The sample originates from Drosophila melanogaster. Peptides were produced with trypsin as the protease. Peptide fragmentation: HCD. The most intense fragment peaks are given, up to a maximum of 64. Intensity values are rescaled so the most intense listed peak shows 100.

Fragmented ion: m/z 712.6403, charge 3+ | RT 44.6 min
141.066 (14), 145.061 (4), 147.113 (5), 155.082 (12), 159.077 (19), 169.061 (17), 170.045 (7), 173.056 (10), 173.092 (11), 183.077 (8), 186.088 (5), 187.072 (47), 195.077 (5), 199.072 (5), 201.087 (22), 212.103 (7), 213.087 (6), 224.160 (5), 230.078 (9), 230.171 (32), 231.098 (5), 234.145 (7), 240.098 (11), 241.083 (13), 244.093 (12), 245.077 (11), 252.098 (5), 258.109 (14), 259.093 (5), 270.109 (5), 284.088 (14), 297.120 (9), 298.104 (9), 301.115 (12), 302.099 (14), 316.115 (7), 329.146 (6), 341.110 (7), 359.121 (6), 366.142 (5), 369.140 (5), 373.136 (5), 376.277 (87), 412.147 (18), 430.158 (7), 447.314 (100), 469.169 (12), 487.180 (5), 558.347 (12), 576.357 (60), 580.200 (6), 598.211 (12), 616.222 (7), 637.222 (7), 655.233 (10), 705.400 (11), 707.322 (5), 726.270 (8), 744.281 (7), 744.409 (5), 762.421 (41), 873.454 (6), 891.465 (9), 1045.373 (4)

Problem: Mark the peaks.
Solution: 376.277 [y1+ +K[TMT6plex]]; 447.314 [y2+ +A]; 224.160 [y2++]; 576.357 [y3+ +E]; 705.400 [y4+ +E]; 762.421 [y5+ +G]; 891.465 [y6+ +E]; 187.072 [b2+ +EG]; 258.109 [b3+ +A]; 430.158 [b5+ +GD]; 487.180 [b6+ +G]; 616.222 [b7+ +E]; 744.281 [b9+ +GA]; 1045.373 [b12+ +EGD]; 558.347 [y3-H2O+]; 744.409 [y5-H2O+]; 873.454 [y6-H2O+]; 169.061 [b2-H2O+]; 240.098 [b3-H2O+]; 297.120 [b4-H2O+]; 412.147 [b5-H2O+]; 469.169 [b6-H2O+]; 598.211 [b7-H2O+]; 655.233 [b8-H2O+]; 726.270 [b9-H2O+]; 159.077 [a2+]; 145.061 [int. GD-CO]; 173.056 [int. GD]; 173.092 [int. AE-CO]; 183.077 [int. AE-H2O]; 186.088 [int. GAG]; 201.087 [int. AE]; 230.078 [int. GDG]; 231.098 [int. EE-CO]; 241.083 [int. EE-H2O]; 244.093 [int. AGD]; 245.077 [int. DE]; 259.093 [int. EE]; 284.088 [int. DGE-H2O]; 298.104 [int. DEA-H2O]; 301.115 [int. GAGD]; 302.099 [int. DGE]; 316.115 [int. DEA]; 359.121 [int. GDGE]; 373.136 [int. AEGD]; 230.171 [tag ion]

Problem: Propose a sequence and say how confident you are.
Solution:
1. EGAGDGEGAEGDEAEGEEAK[TMT6plex], secure

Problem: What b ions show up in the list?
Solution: b2, b3, b5, b6, b7, b9 and b12.